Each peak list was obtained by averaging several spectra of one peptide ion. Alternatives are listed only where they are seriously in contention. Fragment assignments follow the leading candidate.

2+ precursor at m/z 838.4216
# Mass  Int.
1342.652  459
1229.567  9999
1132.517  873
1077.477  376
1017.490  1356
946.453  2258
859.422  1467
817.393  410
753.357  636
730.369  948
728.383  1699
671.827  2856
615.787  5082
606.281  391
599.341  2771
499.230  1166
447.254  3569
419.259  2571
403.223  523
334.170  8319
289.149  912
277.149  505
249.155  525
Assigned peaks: 403.223 [y3] | 599.341 [y5] | 728.383 [y6] | 859.422 [y7] | 946.453 [y8] | 1017.490 [y9] | 1132.517 [y10] | 1229.567 [y11] | 1342.652 [y12] | 671.827 [y12^2+] | 753.357 [y13^2+] | 334.170 [b3] | 447.254 [b4] | 730.369 [b7] | 817.393 [b8] | 1077.477 [b10] | 606.281 [y11-H2O^2+] | 419.259 [a4] | 249.155 [int YL-CO] | 277.149 [int YL]
Best hit: VAYLPDASMEPVLDR
Posterior probability: 0.99
Mods: none
Chemical formula: C74H118N18O24S
Backbone bonds with an ion: 10 of 14
Order not fixed by the main ion series: V1-A2, P11-V12, L13-R15

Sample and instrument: The analysed material came from Zea mays. Fragmentation technique: CID.